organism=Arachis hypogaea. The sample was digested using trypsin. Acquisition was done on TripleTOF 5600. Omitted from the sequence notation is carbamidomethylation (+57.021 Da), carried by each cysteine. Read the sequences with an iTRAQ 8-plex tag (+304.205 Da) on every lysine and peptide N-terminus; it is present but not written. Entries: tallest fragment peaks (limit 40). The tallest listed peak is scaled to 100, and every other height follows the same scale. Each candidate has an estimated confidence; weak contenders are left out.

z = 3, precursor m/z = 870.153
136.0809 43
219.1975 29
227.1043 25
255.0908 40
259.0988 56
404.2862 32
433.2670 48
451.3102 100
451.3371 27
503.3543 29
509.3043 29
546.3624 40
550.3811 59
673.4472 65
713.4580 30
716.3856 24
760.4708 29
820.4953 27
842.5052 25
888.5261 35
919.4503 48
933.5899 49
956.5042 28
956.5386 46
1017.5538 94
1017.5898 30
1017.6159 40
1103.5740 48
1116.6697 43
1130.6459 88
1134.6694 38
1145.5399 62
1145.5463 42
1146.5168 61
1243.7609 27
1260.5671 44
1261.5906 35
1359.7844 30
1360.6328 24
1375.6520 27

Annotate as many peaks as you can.
  451.3102 y1
  550.3811 y2
  433.2670 b1
  956.5386 y5
  546.3624 b2
  1017.5898 b6
  713.4580 y3
  1243.7609 b8
  842.5052 y4

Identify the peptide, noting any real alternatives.
QLTLQELIDFFNEYVK (99%)